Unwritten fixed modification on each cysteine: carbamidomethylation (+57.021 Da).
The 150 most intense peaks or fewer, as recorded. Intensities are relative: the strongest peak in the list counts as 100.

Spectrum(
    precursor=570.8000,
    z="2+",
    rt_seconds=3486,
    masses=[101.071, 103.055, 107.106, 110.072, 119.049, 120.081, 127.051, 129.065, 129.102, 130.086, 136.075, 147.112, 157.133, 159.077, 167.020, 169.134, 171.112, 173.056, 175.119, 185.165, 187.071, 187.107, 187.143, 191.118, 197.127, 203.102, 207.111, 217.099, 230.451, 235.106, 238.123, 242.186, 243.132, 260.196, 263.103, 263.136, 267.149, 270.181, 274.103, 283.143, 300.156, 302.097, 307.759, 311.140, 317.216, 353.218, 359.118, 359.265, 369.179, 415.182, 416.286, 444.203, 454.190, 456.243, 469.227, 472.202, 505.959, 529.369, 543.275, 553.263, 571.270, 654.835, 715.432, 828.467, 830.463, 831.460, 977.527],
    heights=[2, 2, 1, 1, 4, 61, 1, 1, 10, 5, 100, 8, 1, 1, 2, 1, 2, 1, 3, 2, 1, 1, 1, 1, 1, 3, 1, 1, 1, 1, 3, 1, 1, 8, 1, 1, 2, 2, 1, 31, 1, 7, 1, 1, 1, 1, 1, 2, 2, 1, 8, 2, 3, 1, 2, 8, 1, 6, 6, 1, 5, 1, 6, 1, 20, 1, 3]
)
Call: YFDGELGVLK
Estimated probability: 99%
Chemical formula: C54H81N11O16
Monoisotopic mass: 1139.5863 Da
Precursor error: -0.7 ppm
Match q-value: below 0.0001
Ions assigned: 147.112 y_1, 260.196 y_2, 359.265 y_3, 416.286 y_4, 529.369 y_5, 715.432 y_7, 830.463 y_8, 977.527 y_9, 311.140 b_2, 129.102 y_1-18, 130.086 y_1-17, 242.186 y_2-18, 283.143 a_2, 159.077 int GE-28, 171.112 int LG, 173.056 int DG, 187.071 int GE, 235.106 int FD-28, 243.132 int EL, 263.103 int FD, 270.181 int LGV, 300.156 int GEL, 302.097 int DGE, 415.182 int DGEL, 120.081 F immonium, 136.075 Y immonium, 831.460 y_8+i

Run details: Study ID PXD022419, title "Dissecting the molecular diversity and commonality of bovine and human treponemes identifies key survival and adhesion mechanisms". Experimental condition: material: cell pellet. The peptides result from digestion with trypsin. Acquisition instrument: Q Exactive.